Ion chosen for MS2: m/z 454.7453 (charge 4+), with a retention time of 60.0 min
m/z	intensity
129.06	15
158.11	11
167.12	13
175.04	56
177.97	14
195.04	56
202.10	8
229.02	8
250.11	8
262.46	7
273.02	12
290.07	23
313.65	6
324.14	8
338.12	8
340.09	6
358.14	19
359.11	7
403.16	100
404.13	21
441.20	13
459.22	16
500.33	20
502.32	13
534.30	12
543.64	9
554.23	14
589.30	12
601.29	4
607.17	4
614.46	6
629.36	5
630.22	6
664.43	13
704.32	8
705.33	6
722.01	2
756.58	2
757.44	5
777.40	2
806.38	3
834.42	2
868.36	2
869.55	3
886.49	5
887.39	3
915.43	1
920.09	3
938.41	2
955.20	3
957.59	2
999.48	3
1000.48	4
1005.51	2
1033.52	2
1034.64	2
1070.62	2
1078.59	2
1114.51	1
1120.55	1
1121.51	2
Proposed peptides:
  GHYTIGKELIDSVLDR - 0.99
Formula: C80H130N22O26
Error: -0.3 ppm
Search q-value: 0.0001
Precursor neutral mass: 1814.952 Da
Order not fixed by the main ion series: G1-H2, I5-G6
Interpreted peaks: {"403.16": "y3", "175.04": "y1", "195.04": "b2", "290.07": "y2", "404.13": "y3 13C", "500.33": "b9++", "358.14": "b3", "459.22": "b4", "554.23": "b5-H2O", "502.32": "y4", "167.12": "a2", "441.20": "b4-H2O", "589.30": "y5", "273.02": "y2-NH3", "158.11": "y1-NH3", "704.32": "y6", "202.10": "y3++", "340.09": "b3-H2O", "629.36": "b6", "886.49": "b8", "757.44": "b7", "601.29": "a6", "999.48": "b9", "887.39": "b8 13C"}

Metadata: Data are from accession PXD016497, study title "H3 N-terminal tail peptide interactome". The sample derives from Xenopus laevis. Conditions of this sample: material: egg extract; extract: biotinylated H3.3 N-terminal tail peptide pull-down, streptavidin beads. Protease: trypsin. The spectra come from Orbitrap Fusion, and fragmentation was by HCD. Fragment masses are of low resolution, good to about 0.5 m/z.